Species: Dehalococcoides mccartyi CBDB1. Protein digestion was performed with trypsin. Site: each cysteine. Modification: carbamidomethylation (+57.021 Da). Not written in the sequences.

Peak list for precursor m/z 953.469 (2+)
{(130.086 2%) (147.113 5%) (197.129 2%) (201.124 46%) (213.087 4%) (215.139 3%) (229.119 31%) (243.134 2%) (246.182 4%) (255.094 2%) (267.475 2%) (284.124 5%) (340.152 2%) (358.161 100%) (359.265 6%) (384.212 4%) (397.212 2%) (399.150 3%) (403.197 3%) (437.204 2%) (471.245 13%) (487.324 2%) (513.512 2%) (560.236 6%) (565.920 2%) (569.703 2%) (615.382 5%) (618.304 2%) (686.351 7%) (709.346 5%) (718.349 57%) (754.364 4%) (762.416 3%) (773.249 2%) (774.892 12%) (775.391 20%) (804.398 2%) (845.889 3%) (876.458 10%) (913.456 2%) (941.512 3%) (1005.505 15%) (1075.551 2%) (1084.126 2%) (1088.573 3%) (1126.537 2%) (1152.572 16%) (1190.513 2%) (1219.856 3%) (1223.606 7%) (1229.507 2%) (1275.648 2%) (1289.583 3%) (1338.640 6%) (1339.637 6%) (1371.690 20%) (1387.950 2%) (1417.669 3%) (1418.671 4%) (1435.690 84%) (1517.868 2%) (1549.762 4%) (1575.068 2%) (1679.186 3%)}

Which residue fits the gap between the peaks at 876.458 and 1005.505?
Difference 129.047, in line with glutamate (E) (residue mass 129.043).

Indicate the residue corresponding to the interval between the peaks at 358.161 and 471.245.
A difference of 113.084 is observed; it matches leucine or isoleucine (L/I), residue mass 113.084.

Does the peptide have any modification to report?
Yes, report oxidation on M11.

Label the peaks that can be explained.
147.11: y1, 246.18: y2, 359.27: y3, 487.32: y4, 615.38: y6, 762.42: y7, 876.46: y8, 1005.51: y9, 1152.57: y10, 1223.61: y11, 1338.64: y12, 1435.69: y13, 718.35: y13^2, 774.89: y14^2, 229.12: b2, 358.16: b3, 471.25: b4, 754.36: b7, 130.09: y1-NH3, 941.51: y9-CH4SO, 1088.57: y10-CH4SO, 1371.69: y13-CH4SO, 1417.67: y13-H2O, 1418.67: y13-NH3, 686.35: y13-CH4SO^2, 709.35: y13-H2O^2, 340.15: b3-H2O, 201.12: a2, 213.09: int. PD, 215.14: int. IE-CO, 243.13: int. IE, 284.12: int. PDA, 397.21: int. LPDA, 560.24: int. PDAFE, 775.39: y14^2 isotope, 1339.64: y12 isotope

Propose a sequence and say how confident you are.
DIELPDAFENM(+15.99)GAQLVK (confidence 0.99)

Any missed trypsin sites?
Zero.

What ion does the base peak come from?
The annotation at m/z 358.161 is b3, which stands for the first 3 residues (DIE), charge 1+.

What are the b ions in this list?
b2, b3, b4 and b7.